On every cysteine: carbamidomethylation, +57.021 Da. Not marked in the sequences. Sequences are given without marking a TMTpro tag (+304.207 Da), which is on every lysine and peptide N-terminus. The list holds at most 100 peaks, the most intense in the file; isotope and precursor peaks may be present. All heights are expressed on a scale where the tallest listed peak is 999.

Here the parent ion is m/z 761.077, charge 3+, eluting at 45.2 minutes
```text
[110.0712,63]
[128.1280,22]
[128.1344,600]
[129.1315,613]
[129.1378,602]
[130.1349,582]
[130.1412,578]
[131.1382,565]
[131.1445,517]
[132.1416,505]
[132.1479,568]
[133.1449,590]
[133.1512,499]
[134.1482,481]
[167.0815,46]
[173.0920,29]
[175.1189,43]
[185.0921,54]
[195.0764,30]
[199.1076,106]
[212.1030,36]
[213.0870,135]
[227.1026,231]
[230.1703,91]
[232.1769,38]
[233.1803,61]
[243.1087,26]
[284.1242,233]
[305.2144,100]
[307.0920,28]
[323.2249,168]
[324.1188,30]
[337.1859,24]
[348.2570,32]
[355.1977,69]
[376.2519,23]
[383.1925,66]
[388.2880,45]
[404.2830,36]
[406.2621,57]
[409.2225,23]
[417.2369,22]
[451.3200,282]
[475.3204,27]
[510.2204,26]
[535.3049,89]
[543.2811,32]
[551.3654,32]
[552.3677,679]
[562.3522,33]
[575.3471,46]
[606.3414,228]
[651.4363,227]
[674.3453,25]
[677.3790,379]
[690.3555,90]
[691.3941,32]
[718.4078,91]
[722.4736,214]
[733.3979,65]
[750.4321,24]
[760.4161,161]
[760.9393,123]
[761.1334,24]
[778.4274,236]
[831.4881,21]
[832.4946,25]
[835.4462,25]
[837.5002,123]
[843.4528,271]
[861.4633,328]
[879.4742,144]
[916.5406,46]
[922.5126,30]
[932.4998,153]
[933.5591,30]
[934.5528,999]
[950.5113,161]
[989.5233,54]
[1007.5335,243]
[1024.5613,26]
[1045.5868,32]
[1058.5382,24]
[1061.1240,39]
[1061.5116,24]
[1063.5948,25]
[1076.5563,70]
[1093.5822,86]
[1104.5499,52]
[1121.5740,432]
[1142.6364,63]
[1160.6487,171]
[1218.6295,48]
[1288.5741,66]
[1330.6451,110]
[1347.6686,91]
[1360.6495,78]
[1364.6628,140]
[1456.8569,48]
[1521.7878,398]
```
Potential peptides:
- TEAATTAGNPEPN(+0.98)AVTK	99%
Mods: deamidation on N13 | Theoretical neutral mass: 2280.2095 Da | Matched intensity: 82% | Bond coverage: 16 of 16 | From protein: Microtubule-associated protein (Map4, A0A8I6ART8) | Position in protein: 2010-2026 | Taxon: Rattus norvegicus | Neutral mass: 2280.209 Da
Fragment assignments:
tag reporter 128.1280
tag reporter 128.1344
tag reporter 129.1315
tag reporter 129.1378
tag reporter 130.1349
tag reporter 130.1412
tag reporter 131.1382
tag reporter 131.1445
tag reporter 132.1416
tag reporter 132.1479
tag reporter 133.1449
tag reporter 133.1512
tag reporter 134.1482
int(AT) 173.0920
int(PN(+0.98)-CO) 185.0921
int(PE-CO) 199.1076
int(NP) 212.1030
int(PN(+0.98)) 213.0870
int(PE) 227.1026
int(AGN) 243.1087
int(PN(+0.98)A) 284.1242
tag ion 305.2144
int(PN(+0.98)AV) 383.1925
b1 406.2621
y1 451.3200
int(PEPN(+0.98)A) 510.2204
b2 535.3049
y2 552.3677
b3 606.3414
y3 651.4363
b4 677.3790
y4 722.4736
a5 750.4321
b5 778.4274
y5 837.5002
b6-H2O 861.4633
b6 879.4742
y6-H2O 916.5406
a7 922.5126
b7-H2O 932.4998
y6 934.5528
b7 950.5113
b8-H2O 989.5233
b8 1007.5335
y7-H2O 1045.5868
y7 1063.5948
a9 1093.5822
b9-NH3 1104.5499
b9 1121.5740
y8-H2O 1142.6364
y8 1160.6487
b10 1218.6295
b11-NH3 1330.6451
b11 1347.6686

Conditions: The sample is from Rattus norvegicus. Sample details: material: hippocampus; time: aged (70 weeks old at start); tmt mix: ethanol gavage and water gavage rats; fraction: 14. Digestion of the proteins employed trypsin. Instrument for these spectra: Q Exactive HF.